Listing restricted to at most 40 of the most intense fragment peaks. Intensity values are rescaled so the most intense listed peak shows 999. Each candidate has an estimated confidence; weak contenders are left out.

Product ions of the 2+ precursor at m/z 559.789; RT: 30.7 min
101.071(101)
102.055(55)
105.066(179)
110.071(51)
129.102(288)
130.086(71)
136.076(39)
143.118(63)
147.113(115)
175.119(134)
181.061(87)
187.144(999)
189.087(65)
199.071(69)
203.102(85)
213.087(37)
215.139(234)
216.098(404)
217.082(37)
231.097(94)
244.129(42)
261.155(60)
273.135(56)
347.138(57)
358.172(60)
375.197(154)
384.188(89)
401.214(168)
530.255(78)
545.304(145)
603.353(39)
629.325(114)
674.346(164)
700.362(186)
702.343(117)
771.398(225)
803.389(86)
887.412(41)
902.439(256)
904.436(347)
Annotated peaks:
* 147.11 = y1 +K
* 261.16 = y2 +N
* 375.20 = y3 +N
* 545.30 = y5 +GI
* 674.35 = y6 +E
* 803.39 = y7 +E
* 904.44 = y8 +T
* 215.14 = b2 +TL
* 129.10 = y1-H2O
* 130.09 = y1-NH3
* 244.13 = y2-NH3
* 358.17 = y3-NH3
* 887.41 = y8-NH3
* 187.14 = a2
* 203.10 = int. TE-CO
* 213.09 = int. TE-H2O
* 231.10 = int. TE
* 102.06 = imm. E
Matches:
1. TLTEEGINNK (high, 99%)
Modified residues: none; Molecular formula: C46H79N13O19; Theoretical neutral mass: 1117.5615 Da; Explained intensity: 54%; Backbone bonds with an ion: 7 of 9; From protein: Cingulin-like protein 1 (CGNL1, Q0VF96); Precursor neutral mass: 1117.563 Da

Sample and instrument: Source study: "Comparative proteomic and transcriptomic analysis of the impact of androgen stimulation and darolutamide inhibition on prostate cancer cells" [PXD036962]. Sample source (organism): Homo sapiens. Conditions of this sample: strain: VCaP; material: prostate cancer cell line. The digestion used trypsin. The spectra come from Q Exactive Plus, and fragmentation was by HCD.